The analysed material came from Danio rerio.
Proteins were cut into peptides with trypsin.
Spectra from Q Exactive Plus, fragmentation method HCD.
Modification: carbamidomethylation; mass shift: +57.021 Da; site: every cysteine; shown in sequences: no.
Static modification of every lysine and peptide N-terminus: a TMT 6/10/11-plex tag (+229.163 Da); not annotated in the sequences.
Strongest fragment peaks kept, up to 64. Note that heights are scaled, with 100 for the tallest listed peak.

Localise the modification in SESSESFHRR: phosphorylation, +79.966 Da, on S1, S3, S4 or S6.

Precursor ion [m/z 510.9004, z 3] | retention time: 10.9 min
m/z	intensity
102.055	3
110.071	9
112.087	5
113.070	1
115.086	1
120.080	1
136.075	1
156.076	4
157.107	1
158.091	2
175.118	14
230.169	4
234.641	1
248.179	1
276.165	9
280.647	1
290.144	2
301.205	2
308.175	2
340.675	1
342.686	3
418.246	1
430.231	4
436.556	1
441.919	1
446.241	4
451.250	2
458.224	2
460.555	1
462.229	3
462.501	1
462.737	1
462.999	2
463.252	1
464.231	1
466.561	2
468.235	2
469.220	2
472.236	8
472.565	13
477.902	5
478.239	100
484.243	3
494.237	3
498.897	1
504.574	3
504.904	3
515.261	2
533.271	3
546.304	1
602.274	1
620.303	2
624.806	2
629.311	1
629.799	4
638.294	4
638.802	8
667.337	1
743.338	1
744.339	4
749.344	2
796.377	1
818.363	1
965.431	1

The position is S6, as in SESSES[Phospho]FHRR. The observation of b4 at 620.303 and b5 at 749.344 is consistent with S6 and inconsistent with S4. Ion evidence (b3 at 533.271, b4 at 620.303 and b5 at 749.344) fits S6, not S3. Take b2 at 446.241, b3 at 533.271 and b4 at 620.303: this evidence fits S6 and not S1.

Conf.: 99%
What each peak is: 175.12: y1, 234.64: y3^2, 308.18: y4^2, 446.24: b2, 533.27: b3, 620.30: b4, 749.34: b5, 157.11: y1-18, 158.09: y1-17, 451.25: y3-17, 342.69: y5-98^2, 494.24: y8-98^2, 515.26: b3-18, 818.36: b6-98, 965.43: b7-98, 629.80: b9-98^2, 418.25: a2, 478.24: prec-98^3, 102.06: imm. E, 110.07: imm. H, 112.09: imm. R-17, 120.08: imm. F, 230.17: intact tag